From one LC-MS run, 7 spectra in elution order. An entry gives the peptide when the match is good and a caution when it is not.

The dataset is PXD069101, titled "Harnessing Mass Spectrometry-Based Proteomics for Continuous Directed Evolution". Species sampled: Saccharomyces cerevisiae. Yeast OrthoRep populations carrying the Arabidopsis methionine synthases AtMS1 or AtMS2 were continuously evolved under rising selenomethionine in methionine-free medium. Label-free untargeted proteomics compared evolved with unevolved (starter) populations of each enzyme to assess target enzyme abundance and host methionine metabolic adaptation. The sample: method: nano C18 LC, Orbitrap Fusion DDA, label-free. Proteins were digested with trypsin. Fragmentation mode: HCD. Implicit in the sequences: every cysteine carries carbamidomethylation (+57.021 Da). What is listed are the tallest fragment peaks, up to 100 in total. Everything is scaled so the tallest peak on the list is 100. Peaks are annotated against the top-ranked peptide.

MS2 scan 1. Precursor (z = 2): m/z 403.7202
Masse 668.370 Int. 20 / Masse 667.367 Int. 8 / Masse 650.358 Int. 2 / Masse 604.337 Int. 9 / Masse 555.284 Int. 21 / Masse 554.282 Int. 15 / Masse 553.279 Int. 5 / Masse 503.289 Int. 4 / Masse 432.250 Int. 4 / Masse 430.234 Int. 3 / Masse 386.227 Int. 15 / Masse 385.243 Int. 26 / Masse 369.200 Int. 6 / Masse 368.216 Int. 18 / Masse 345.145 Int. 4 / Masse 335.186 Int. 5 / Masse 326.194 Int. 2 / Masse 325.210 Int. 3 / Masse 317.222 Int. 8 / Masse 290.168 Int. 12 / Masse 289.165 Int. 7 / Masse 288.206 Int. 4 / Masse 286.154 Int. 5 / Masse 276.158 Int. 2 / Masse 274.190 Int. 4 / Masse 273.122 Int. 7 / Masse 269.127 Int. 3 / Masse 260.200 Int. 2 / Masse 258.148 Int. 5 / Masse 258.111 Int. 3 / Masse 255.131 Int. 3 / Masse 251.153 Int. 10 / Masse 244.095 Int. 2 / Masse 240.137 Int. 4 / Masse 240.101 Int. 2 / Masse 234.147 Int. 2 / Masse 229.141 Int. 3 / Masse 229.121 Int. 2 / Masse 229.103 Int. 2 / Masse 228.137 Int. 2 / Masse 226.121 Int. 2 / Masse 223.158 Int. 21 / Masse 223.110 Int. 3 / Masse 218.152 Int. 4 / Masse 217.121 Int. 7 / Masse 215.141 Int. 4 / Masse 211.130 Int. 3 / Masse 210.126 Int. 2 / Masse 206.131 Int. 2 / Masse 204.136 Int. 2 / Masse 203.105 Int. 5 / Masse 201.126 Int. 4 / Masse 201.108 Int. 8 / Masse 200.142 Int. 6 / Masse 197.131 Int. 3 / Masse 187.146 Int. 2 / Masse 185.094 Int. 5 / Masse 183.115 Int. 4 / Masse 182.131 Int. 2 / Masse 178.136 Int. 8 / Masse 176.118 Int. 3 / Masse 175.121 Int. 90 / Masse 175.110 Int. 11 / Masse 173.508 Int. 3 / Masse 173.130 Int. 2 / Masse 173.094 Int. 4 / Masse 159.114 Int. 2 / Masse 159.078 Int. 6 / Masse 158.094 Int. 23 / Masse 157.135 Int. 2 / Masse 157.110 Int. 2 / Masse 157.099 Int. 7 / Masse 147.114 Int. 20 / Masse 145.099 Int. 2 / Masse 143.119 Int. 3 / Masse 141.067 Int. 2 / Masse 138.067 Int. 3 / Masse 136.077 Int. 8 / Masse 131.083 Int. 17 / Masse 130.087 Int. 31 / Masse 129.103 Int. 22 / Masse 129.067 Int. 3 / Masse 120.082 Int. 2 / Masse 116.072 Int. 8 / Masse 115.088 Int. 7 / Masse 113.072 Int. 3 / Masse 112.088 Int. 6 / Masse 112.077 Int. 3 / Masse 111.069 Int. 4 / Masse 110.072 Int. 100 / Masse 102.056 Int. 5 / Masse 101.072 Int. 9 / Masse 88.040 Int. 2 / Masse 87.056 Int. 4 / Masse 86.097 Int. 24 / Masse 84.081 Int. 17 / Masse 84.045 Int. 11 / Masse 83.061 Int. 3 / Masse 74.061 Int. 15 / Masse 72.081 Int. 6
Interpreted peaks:
  130.087 y1-NH3
  129.103 y1-H2O
  147.114 y1
  84.081 Imm-K-NH3
  74.061 a1
  175.110 a2
  84.045 Imm-E-H2O
  604.337 y6
  72.081 Imm-V
  200.142 y2-H2O
  102.056 Imm-E
  185.094 b2-H2O
  203.105 b2
  503.289 y5
  218.152 y2
  201.126 y2-NH3
  276.158 a3
Proposed peptide: TTTVGEAK
ID confidence: 0.50

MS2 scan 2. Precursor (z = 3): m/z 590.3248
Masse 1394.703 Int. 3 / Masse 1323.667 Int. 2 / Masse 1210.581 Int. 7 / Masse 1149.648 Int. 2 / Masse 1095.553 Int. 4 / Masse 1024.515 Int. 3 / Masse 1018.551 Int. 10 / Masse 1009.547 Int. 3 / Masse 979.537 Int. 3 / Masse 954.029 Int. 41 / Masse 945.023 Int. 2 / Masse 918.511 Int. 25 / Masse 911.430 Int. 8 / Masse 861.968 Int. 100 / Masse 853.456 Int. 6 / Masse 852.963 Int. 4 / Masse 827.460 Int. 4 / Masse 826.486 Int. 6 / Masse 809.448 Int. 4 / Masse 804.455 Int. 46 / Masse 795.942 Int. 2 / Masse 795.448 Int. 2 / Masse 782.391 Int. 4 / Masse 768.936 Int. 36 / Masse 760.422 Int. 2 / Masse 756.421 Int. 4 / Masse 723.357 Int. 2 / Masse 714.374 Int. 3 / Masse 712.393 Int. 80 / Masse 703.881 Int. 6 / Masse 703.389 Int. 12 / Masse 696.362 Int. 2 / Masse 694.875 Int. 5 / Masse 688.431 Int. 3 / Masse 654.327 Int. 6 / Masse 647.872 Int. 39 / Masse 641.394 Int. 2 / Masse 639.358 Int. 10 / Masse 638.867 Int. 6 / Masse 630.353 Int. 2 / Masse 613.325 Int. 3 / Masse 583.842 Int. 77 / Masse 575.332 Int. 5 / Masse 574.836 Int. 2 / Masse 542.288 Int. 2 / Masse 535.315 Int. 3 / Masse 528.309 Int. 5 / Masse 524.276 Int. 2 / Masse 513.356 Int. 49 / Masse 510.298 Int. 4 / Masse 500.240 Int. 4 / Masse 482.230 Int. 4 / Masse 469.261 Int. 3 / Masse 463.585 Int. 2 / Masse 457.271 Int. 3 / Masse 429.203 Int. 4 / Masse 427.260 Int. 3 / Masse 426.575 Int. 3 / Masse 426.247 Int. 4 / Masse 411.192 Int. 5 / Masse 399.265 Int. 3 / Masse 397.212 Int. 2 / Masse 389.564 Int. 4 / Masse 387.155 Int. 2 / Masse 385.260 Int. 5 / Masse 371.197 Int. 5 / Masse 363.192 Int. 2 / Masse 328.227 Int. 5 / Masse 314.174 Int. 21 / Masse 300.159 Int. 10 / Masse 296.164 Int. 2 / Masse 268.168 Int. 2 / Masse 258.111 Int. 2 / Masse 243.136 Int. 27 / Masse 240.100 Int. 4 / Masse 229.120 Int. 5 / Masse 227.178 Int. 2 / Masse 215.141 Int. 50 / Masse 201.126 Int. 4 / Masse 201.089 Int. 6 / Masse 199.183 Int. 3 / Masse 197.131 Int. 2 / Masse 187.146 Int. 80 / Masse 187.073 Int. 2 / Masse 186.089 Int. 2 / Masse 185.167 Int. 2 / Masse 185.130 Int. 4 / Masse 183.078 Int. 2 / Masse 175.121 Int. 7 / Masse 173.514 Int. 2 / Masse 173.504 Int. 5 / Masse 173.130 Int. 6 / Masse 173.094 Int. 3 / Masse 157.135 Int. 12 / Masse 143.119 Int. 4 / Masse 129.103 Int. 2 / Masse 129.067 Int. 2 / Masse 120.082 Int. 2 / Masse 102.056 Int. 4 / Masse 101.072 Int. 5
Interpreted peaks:
  911.430 b10
  102.056 Imm-E
  688.431 y6
  173.094 y3-H2O²⁺
  186.089 b2
  129.103 y1-H2O
  363.192 y3
Proposed peptide: NASPINDGAAAVILVSEK
ID confidence: 0.25

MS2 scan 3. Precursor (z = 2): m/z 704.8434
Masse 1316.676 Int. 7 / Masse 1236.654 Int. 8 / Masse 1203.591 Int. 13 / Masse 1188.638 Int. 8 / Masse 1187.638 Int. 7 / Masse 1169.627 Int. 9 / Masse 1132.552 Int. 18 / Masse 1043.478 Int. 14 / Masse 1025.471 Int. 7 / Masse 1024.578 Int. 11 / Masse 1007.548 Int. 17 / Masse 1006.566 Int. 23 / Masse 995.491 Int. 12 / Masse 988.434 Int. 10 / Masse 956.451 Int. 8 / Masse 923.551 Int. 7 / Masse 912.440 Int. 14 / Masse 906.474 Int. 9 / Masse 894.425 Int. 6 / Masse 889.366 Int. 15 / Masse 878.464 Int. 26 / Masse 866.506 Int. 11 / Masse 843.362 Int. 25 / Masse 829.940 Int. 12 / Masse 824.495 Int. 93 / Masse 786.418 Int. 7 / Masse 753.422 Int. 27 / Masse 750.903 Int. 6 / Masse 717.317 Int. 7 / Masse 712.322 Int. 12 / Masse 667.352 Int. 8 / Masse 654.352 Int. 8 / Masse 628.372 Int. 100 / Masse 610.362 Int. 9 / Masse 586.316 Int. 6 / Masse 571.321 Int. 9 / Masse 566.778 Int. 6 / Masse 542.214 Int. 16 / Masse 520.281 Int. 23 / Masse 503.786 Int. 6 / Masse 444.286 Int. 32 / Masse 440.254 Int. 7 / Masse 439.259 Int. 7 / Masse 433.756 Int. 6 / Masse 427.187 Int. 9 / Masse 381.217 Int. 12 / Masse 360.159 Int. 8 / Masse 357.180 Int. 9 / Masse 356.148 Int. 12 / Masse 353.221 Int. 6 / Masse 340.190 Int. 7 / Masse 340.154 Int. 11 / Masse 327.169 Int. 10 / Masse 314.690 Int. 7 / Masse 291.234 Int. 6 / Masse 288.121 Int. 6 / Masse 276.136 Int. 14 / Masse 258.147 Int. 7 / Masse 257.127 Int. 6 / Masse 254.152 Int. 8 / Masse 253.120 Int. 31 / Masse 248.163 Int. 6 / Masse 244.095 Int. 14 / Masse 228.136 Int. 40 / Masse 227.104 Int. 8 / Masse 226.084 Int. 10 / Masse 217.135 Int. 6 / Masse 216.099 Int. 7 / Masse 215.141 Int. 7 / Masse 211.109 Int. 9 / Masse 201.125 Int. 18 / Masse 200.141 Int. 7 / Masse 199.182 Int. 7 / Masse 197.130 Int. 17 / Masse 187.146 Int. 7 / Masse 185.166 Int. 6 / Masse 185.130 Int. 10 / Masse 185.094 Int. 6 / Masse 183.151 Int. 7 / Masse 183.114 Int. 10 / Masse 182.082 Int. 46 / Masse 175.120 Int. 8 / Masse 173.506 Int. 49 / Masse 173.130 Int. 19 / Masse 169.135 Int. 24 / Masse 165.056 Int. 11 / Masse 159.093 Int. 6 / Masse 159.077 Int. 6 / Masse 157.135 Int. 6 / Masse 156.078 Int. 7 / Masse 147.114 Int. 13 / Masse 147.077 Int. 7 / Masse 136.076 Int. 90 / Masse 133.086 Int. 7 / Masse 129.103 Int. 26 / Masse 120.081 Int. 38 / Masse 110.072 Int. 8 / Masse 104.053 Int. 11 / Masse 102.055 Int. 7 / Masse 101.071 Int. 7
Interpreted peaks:
  136.076 Imm-Y
  182.082 y1
  253.120 y2
  173.130 a2
  201.125 b2
  1043.478 b10
  912.440 b9
  104.053 Imm-M
  183.114 b2-H2O
  667.352 y6
  1025.471 b10-H2O
  102.055 Imm-E
  894.425 b9-H2O
Proposed peptide: VTPEEADLGMIAY
ID confidence: 0.90
Explained intensity: 19%; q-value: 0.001; Protein's organism: Saccharomyces cerevisiae; Termini: one end was not made by the enzyme; Residues the ladder does not order: V1-T2, P3-D7, L8-G9

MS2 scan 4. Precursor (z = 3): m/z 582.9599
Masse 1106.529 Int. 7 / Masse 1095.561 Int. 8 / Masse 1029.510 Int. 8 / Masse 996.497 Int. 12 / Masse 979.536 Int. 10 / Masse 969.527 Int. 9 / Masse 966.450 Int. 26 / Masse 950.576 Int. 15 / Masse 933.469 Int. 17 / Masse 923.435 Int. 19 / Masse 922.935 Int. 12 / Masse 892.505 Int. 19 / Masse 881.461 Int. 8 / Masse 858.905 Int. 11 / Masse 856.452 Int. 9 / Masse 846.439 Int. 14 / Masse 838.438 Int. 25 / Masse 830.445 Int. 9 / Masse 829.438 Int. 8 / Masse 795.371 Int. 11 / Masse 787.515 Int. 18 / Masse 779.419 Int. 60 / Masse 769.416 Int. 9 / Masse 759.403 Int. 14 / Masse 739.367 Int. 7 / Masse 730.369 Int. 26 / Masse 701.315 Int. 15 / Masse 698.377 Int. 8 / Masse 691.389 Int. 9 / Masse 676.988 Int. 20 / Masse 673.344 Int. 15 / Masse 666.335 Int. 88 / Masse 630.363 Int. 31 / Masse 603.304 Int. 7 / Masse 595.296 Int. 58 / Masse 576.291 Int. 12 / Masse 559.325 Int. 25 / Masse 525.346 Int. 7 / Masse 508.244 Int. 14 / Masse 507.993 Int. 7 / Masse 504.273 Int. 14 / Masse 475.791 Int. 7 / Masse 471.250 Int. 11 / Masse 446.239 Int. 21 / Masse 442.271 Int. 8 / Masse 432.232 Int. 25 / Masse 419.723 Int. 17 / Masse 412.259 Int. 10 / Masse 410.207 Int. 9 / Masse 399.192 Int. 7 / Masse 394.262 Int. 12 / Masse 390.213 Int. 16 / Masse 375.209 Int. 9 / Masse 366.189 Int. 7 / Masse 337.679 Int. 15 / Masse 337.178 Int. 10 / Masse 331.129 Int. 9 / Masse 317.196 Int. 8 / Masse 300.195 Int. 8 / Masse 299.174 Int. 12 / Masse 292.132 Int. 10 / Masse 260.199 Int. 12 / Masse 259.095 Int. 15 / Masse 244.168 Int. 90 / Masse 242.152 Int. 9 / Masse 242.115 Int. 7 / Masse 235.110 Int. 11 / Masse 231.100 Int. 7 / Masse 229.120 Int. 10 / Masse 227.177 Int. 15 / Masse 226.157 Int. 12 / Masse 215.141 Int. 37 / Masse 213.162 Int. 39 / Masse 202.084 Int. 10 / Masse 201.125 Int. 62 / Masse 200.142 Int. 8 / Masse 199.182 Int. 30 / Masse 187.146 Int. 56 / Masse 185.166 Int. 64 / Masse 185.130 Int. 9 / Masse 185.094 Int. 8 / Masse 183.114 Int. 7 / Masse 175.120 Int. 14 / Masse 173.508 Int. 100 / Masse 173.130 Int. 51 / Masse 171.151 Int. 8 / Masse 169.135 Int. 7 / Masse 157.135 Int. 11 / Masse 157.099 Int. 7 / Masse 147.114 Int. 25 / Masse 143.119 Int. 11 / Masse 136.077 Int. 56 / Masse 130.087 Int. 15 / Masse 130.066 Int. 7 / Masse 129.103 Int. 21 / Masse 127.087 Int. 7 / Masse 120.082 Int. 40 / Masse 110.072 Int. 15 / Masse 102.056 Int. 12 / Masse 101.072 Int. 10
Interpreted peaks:
  630.363 y6
  559.325 y5
  446.239 y4
  933.469 y9
  701.315 b6
  175.120 y1
  759.403 y7
  846.439 y8
  102.056 Imm-E
  101.072 Imm-Q
  202.084 b2
  331.129 b3
  317.196 y3
Proposed peptide: SNELEQLSSEALEAAR
ID confidence: 0.90
Explained intensity: 11%; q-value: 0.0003; Protein's organism: Saccharomyces cerevisiae; Termini: one end was not made by the enzyme; Residues the ladder does not order: S1-N2, L4-Q6

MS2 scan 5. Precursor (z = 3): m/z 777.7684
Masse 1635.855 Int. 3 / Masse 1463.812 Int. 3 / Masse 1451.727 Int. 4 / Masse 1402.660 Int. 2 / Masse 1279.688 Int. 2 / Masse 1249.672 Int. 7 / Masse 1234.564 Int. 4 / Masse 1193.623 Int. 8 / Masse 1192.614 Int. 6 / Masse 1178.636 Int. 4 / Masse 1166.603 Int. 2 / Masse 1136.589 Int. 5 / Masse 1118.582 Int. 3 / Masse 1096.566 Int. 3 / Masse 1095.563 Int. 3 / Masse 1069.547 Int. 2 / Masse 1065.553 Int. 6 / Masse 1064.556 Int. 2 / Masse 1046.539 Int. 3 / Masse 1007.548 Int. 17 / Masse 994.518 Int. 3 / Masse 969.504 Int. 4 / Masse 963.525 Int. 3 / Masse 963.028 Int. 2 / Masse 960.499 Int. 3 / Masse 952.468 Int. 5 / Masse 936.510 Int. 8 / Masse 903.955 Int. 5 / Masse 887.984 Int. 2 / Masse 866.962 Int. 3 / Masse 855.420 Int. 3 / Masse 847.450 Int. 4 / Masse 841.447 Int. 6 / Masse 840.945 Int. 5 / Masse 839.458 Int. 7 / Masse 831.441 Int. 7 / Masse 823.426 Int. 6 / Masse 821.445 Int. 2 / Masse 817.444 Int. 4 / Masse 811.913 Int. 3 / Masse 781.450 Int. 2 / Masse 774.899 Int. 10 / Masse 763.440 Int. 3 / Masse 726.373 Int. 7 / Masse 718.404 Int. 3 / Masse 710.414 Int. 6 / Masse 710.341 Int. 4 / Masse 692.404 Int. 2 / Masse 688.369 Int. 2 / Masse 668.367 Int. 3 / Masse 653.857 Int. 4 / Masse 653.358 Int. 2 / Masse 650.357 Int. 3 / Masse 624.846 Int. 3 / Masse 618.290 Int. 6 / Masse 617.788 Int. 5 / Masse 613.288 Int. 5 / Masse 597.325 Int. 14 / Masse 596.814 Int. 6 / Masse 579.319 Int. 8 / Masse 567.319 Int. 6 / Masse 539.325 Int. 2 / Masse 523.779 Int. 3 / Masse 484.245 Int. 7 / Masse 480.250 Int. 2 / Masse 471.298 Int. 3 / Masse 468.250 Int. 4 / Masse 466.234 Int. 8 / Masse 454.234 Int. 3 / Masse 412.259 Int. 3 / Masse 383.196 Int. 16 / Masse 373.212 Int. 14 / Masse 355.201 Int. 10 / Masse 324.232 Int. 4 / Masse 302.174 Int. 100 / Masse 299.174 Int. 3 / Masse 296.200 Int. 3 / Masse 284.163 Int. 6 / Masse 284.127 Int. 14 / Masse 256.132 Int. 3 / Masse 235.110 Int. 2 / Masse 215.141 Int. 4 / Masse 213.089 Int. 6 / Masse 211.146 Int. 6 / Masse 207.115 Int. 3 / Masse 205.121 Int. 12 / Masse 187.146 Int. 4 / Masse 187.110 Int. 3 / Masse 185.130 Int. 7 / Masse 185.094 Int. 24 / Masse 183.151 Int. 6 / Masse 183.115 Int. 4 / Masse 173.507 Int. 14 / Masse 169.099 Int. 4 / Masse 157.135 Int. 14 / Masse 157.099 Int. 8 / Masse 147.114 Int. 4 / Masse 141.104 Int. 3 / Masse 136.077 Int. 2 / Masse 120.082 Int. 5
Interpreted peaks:
  302.174 y3
  383.196 int PDAV
  284.127 int PDA
  373.212 y4
  597.325 y11-H2O²⁺
  157.135 a2
  205.121 y2
  355.201 y4-H2O
  936.510 y9-H2O
  185.130 b2
  484.245 int EPKE
  284.163 y3-H2O
  1065.553 y10-H2O
  567.319 b6
  613.288 int PKEEE
  468.250 b5
  710.341 int PKEEEP
  324.232 int PIL
  668.367 b7
  763.440 b8-H2O
  866.962 b16²⁺
  1635.855 b15
  650.357 b7-H2O
  187.110 y2-H2O
  256.132 int APS
  539.325 a6
  781.450 b8
Proposed peptide: ALPDAVTIIEPKEEEPILAPSV
ID confidence: 0.90
Explained intensity: 45%; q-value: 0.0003; Protein's organism: Saccharomyces cerevisiae; Termini: one end was not made by the enzyme; Residues the ladder does not order: A1-L2, P3-A5, I9-E15, S21-V22

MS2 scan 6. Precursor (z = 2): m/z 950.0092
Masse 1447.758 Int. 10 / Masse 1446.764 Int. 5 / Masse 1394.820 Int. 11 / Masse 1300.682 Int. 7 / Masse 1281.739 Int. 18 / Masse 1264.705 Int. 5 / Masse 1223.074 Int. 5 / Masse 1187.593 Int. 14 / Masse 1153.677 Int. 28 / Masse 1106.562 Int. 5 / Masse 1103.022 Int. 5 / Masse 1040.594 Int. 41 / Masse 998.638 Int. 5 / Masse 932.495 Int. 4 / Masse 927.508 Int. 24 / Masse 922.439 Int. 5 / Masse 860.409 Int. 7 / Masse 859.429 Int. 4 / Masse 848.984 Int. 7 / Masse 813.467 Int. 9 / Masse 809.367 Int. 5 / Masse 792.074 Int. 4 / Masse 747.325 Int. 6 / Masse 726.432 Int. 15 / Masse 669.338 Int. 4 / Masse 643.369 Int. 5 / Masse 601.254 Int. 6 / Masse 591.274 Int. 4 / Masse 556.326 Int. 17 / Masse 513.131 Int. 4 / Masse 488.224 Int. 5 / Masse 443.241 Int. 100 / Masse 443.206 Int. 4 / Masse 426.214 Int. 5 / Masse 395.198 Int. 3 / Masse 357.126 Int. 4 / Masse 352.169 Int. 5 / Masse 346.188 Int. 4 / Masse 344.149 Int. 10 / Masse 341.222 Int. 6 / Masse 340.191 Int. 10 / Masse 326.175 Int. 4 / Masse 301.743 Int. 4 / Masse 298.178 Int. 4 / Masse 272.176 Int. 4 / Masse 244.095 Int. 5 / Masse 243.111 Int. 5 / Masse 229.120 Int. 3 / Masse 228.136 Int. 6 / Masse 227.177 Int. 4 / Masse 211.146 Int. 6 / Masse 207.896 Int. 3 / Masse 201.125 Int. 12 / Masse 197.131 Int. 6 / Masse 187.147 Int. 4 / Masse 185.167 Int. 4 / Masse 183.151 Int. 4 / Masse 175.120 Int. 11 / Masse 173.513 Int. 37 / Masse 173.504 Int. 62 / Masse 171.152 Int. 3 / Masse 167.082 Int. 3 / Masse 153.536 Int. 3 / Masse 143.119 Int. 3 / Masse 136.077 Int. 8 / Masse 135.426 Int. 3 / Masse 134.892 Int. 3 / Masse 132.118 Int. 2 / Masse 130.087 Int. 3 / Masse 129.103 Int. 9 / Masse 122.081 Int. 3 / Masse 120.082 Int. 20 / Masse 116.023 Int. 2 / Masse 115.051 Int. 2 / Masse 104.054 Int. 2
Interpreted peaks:
  443.241 y4
  1040.594 y10
  1153.677 y11
  927.508 y9
  1281.739 y12
  556.326 y5
  726.432 y7
  175.120 y1
  1394.820 y13
  813.467 y8
  228.136 int LN
  601.254 b6-NH3
  341.222 int ILN
  211.146 int IP
  1264.705 y12-NH3
  243.111 int NGA
  426.214 y4-NH3
  346.188 y3
  227.177 int IL
  183.151 int IP-CO
  859.429 b8
  104.054 Imm-M
Proposed peptide: MMNGALQILNSGIIPGNR
ID confidence: 0.99
Explained intensity: 47%; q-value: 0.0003; Protein's organism: Saccharomyces cerevisiae; Termini: one end was not made by the enzyme; Residues the ladder does not order: M1-A5, G12-I13, G16-N17

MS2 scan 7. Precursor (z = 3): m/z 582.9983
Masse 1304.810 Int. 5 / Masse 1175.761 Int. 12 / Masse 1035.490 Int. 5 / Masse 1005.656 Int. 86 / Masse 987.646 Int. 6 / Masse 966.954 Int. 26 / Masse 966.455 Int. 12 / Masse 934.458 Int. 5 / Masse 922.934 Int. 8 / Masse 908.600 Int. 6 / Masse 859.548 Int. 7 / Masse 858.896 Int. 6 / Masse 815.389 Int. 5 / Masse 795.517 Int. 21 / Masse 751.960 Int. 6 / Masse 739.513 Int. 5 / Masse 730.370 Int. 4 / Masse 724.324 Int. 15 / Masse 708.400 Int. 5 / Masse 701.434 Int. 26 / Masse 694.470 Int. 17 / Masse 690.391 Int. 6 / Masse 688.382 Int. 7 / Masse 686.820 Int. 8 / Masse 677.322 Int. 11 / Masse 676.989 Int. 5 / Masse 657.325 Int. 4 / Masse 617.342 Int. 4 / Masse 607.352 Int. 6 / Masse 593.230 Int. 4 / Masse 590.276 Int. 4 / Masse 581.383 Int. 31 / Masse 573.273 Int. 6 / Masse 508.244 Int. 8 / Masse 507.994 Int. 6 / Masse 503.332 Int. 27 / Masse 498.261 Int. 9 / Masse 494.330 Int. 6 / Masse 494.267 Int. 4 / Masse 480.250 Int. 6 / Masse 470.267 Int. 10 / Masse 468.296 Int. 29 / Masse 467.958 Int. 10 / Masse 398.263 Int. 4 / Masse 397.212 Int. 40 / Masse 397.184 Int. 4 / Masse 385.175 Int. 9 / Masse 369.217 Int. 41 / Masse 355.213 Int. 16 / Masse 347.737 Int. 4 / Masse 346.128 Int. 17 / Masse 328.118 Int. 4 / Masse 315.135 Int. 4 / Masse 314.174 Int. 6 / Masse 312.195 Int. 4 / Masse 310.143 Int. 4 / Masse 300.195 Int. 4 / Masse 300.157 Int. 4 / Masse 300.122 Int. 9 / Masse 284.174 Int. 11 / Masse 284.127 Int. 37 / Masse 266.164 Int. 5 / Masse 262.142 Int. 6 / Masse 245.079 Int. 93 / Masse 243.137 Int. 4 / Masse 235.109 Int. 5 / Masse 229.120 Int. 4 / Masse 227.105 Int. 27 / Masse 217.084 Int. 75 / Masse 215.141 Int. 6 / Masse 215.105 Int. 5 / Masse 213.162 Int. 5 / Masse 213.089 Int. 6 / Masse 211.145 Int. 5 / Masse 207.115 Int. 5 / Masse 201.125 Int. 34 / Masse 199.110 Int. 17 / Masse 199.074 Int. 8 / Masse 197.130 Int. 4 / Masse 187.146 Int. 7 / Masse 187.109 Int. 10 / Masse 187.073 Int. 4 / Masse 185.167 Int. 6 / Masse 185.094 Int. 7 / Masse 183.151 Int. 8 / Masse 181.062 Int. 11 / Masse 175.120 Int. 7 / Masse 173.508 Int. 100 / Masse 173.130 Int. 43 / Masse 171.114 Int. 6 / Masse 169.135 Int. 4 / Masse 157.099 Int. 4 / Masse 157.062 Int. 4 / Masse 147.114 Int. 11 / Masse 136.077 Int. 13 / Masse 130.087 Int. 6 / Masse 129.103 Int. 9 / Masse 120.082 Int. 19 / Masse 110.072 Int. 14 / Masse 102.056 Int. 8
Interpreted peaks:
  245.079 b2
  1005.656 y9
  217.084 a2
  397.212 int PEGL
  284.127 int PEG
  581.383 y5
  468.296 y4
  503.332 y9²⁺
  227.105 int PE
  701.434 y13²⁺
  795.517 y7
  346.128 b3
  694.470 y6
  199.110 int TP
  355.213 y3
  724.324 b7-H2O
  110.072 Imm-H
  1175.761 y11
  147.114 y1
  284.174 y2
  467.958 y13³⁺
  385.175 int TPEG
  129.103 y1-H2O
  102.056 Imm-E
  183.151 int LP-CO
  187.146 int LT-CO
  987.646 y9-H2O
  908.600 y8
  494.330 y9-H2O²⁺
  130.087 y1-NH3
  171.114 int GL
  751.960 y14²⁺
  607.352 int PEGLPL
  215.141 int LT
  211.145 int LP
  1304.810 y12
  934.458 b9-H2O
  266.164 y2-H2O
  494.267 int PEGLP
  398.263 y7²⁺
  328.118 b3-H2O
  197.130 int LT-H2O
  187.073 int EG
  312.195 int PLT
  347.737 y6²⁺
  300.157 int EGL
Proposed peptide: DETPEGLPLTILLAHK
ID confidence: 0.99
Explained intensity: 58%; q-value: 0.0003; Termini: one end was not made by the enzyme; Residues the ladder does not order: D1-E2, G6-L7